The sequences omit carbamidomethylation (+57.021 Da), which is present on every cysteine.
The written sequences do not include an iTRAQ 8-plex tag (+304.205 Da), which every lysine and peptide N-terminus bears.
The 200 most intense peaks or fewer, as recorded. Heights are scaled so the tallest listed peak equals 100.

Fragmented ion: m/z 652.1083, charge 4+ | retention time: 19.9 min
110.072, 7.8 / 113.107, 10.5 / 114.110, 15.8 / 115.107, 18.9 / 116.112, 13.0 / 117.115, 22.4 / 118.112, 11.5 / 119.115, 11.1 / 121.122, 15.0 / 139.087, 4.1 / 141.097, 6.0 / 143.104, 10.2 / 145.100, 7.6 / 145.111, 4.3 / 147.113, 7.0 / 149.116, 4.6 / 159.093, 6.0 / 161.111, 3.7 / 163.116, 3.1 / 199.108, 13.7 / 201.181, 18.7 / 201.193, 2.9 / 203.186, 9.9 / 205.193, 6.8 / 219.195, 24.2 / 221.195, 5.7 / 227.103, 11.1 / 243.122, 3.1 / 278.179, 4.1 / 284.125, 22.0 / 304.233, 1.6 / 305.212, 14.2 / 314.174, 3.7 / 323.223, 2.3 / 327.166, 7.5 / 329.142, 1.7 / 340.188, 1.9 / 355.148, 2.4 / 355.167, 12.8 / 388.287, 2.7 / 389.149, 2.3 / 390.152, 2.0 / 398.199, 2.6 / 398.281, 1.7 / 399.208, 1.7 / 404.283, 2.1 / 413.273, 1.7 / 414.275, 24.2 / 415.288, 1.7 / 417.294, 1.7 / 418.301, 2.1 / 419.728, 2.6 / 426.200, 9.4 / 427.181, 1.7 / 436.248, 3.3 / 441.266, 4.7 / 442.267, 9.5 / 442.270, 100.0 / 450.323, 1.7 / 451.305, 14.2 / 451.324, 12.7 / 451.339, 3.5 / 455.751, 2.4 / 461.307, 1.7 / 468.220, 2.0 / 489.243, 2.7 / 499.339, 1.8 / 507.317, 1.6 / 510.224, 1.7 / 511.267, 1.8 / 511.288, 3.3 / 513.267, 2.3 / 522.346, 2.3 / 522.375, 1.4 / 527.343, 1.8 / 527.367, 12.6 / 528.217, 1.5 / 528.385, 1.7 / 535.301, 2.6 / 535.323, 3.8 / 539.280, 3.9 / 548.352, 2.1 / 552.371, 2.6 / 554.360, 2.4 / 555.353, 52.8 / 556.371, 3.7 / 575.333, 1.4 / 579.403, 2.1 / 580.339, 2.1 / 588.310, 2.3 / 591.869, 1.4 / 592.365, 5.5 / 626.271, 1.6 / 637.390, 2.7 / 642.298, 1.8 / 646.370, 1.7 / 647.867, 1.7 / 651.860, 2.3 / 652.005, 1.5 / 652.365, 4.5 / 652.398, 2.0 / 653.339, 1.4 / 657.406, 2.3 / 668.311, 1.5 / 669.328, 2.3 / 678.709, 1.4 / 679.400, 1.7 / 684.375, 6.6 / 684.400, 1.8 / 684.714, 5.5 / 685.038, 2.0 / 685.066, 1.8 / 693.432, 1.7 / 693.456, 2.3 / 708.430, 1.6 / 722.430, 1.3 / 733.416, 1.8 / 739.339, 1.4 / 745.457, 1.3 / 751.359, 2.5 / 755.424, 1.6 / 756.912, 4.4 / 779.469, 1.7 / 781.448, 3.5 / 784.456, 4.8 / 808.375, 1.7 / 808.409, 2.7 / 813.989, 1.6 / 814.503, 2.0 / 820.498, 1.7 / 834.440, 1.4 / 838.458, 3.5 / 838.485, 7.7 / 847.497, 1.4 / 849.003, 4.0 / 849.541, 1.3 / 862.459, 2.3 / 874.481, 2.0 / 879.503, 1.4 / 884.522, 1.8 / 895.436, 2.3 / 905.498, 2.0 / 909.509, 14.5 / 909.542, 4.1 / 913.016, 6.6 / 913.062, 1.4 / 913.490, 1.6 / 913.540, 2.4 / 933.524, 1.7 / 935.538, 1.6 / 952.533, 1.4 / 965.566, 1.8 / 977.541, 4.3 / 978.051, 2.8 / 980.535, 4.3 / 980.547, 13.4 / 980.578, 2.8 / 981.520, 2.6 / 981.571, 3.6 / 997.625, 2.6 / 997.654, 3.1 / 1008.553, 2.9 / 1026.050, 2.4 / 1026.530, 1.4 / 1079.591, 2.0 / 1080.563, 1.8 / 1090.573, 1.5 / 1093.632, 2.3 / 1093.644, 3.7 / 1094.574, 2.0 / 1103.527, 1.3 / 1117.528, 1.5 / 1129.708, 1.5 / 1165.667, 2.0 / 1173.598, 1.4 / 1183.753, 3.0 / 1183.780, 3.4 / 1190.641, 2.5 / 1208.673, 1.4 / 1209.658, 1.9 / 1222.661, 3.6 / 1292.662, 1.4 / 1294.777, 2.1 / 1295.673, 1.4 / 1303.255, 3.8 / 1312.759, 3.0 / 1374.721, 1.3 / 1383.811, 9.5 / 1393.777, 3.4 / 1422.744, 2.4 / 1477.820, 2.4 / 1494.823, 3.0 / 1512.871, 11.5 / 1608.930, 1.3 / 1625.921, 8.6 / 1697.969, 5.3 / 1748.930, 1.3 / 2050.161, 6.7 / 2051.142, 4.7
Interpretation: HIPEGAALEAEWNKK, very strong
Modifications: only the fixed ones; Theoretical neutral mass: 2604.4792 Da; Precursor error: -28.8 ppm; Matched intensity: 57%; Backbone bonds with an ion: 13 of 14; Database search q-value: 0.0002; Residues whose order the peaks leave open: N13-K14
Identified fragments: {"110.072": "immonium H", "113.107": "tag reporter", "114.110": "tag reporter", "115.107": "tag reporter", "116.112": "tag reporter", "117.115": "tag reporter", "118.112": "tag reporter", "119.115": "tag reporter", "121.122": "tag reporter", "159.093": "immonium W", "199.108": "internal PE-CO", "227.103": "internal PE", "278.179": "b(2)++", "284.125": "internal PEG", "305.212": "intact tag", "314.174": "internal ALE", "329.142": "internal EGAA", "340.188": "internal IPE", "414.275": "a(1)+", "419.728": "b(5)++", "426.200": "internal PEGAA", "442.270": "b(1)+", "451.324": "y(1)+", "499.339": "y(3)++", "527.367": "a(2)+", "539.280": "internal PEGAAL", "555.353": "b(2)+", "592.365": "y(4)++", "647.867": "precursor-NH3++++", "684.375": "y(13)+++", "684.714": "y(13)+++ isotope", "685.038": "y(13)+++ 2nd isotope", "733.416": "internal WNK", "756.912": "y(7)++", "781.448": "b(4)+", "838.485": "b(5)+", "849.003": "y(9)++", "862.459": "internal EWNK", "884.522": "y(10)++", "909.509": "b(6)+", "913.016": "y(11)++", "952.533": "a(7)+", "977.541": "y(12)++", "978.051": "y(12)++ isotope", "980.547": "b(7)+", "997.654": "y(3)+", "1026.050": "y(13)++", "1093.632": "b(8)+", "1183.753": "y(4)+", "1222.661": "b(9)+", "1294.777": "y(5)-H2O+", "1303.255": "precursor++", "1312.759": "y(5)+", "1383.811": "y(6)+", "1422.744": "b(11)+", "1494.823": "y(7)-H2O+", "1512.871": "y(7)+", "1608.930": "y(8)-NH3+", "1625.921": "y(8)+"}

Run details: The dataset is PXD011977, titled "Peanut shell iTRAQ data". The sample comes from Arachis hypogaea. Sample details: run type: fraction series; material: shell; extract: high-pH reversed-phase peptide fraction; itraq channels: mixed treatment conditions. Protease used: trypsin. The spectra were recorded on TripleTOF 5600.